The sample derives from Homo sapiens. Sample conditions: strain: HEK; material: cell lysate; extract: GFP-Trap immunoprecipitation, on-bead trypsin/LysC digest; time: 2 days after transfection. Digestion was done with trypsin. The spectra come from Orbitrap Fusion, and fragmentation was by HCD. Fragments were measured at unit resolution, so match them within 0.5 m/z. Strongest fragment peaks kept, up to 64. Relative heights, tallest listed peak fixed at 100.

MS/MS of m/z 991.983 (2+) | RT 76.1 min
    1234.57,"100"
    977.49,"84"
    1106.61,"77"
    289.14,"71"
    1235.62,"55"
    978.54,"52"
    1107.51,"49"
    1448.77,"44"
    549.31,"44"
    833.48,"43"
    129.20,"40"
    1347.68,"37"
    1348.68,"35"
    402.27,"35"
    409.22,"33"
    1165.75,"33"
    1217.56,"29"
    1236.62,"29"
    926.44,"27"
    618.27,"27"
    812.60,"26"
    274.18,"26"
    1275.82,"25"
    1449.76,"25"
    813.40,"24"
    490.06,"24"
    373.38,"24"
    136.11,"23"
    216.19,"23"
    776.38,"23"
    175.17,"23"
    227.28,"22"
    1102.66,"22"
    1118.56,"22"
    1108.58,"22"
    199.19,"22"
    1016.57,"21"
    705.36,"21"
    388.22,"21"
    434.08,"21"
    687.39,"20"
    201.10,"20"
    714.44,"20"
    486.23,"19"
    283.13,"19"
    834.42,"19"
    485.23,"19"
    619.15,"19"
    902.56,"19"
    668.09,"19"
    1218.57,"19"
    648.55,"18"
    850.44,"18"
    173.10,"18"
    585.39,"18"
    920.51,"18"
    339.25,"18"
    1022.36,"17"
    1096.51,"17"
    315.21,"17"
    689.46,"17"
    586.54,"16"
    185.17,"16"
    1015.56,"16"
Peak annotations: 175.17 (y1), 199.19 (b2-H2O), 289.14 (y3), 388.22 (b4), 402.27 (y4), 549.31 (y5), 618.27 (b6-H2O), 776.38 (y7), 833.48 (y8), 834.42 (y8 M+1), 920.51 (y9), 977.49 (y10), 978.54 (y10 M+1), 1106.61 (y11), 1107.51 (y11 M+1), 1217.56 (y12-NH3), 1218.57 (y12-NH3 M+1), 1234.57 (y12), 1235.62 (y12 M+1), 1347.68 (y13), 1348.68 (y13 M+1), 1448.77 (y14), 1449.76 (y14 M+1)
Suggested sequence: DTNGFTIQEGSGQVFLGGR (high)
Chemical formula: C85H131N25O30 | Bonds covered: 13 of 18 | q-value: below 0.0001 | Protein: Beta-alanine-activating enzyme (AASDH, Q4L235) | Protein positions: 388-406 | Protein's organism: Homo sapiens